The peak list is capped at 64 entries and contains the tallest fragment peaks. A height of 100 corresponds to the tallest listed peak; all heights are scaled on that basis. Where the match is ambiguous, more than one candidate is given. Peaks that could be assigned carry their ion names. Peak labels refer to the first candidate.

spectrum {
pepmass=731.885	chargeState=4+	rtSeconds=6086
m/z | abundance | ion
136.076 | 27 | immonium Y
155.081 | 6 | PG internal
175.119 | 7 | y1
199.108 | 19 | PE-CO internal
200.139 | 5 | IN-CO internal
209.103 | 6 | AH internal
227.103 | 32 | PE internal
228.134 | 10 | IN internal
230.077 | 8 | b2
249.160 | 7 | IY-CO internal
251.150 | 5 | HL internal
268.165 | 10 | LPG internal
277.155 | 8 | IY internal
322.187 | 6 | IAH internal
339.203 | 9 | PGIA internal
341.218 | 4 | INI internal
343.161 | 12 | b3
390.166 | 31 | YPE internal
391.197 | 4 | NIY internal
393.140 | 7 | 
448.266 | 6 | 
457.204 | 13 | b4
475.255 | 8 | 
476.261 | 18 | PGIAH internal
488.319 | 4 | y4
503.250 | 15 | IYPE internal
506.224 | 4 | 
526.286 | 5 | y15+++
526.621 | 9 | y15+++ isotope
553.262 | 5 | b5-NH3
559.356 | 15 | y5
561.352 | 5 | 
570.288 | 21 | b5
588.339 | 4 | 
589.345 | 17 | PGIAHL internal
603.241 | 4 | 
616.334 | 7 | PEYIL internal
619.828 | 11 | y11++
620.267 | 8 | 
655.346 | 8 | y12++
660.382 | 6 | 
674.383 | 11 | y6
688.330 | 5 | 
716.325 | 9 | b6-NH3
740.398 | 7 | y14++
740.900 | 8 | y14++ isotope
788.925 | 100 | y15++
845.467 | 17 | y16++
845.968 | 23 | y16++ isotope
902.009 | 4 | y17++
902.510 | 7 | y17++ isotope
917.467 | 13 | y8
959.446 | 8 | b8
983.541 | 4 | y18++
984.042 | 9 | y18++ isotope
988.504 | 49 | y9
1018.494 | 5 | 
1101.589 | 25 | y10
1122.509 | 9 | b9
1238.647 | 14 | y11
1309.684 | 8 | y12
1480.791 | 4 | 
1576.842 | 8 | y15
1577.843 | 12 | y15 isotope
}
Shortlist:
1) NDINIYPEYILPGIAHLAQDDATIVR (prob. 0.99)
Elemental formula: C132H206N34O41
Theoretical neutral mass: 2923.5080 Da
Matched intensity: 92%
Cleavages seen: 18 of 25
From protein: Phosphoinositide 3-kinase regulatory subunit 4 (PIK3R4, Q99570)
Protein positions: 454-479
Species: Homo sapiens
Neutral mass: 2923.511 Da

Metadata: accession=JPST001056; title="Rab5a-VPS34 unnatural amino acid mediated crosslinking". The origin of the sample is Homo sapiens. Conditions of this sample: material: SDS-PAGE gel band of crosslinked product (~126 kDa); treatment: crosslinking with Rab5a(Q79L)-GTP carrying BrCO6K at position 84; crosslinking partner: VPS34 complex II. For digestion, trypsin was used. The mass spectrometer was Orbitrap Fusion Lumos.